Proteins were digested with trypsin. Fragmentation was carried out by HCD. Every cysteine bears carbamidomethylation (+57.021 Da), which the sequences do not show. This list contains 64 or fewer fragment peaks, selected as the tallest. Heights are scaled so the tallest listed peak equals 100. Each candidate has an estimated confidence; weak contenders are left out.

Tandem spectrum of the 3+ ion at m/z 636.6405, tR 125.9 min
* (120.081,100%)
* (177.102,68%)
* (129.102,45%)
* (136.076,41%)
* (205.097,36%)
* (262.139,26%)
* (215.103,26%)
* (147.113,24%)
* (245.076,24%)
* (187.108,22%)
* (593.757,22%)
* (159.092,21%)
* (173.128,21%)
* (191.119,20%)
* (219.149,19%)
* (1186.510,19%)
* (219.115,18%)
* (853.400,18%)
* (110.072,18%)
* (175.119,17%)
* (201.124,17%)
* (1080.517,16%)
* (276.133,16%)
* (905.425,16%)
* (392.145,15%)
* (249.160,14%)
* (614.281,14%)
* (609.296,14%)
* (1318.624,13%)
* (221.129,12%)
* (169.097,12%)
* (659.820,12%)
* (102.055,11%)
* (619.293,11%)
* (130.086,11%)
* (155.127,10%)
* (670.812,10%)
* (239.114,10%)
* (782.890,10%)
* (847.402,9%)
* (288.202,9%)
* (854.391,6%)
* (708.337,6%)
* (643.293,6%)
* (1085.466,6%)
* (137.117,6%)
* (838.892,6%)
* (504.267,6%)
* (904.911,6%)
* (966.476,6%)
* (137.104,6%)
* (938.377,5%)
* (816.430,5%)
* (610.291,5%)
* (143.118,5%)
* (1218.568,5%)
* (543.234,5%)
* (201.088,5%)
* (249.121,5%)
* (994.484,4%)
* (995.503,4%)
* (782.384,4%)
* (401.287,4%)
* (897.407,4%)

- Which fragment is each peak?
  102.055 is imm(E) | 110.072 is imm(H) | 120.081 is imm(F) | 129.102 is y1-H2O+ | 130.086 is y1-NH3+ | 147.113 is y1+ | 187.108 is a2+ | 215.103 is b2+ | 262.139 is y2+ | 392.145 is DEF internal | 504.267 is y4+ | 609.296 is y10++ | 619.293 is y5+ | 659.820 is y11++ | 782.890 is y13++ | 838.892 is y14-NH3++ | 847.402 is y14++ | 853.400 is y7+ | 904.911 is y15++ | 966.476 is y8+ | 1080.517 is y9+ | 1318.624 is y11+

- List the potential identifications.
  VDEFVTHNLSFDEIN(+0.98)K
Est. probability: 99%

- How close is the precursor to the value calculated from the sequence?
  Theoretical m/z 636.6389; mass error +2.5 ppm.

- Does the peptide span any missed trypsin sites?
  No, none.

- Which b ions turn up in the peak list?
  b2.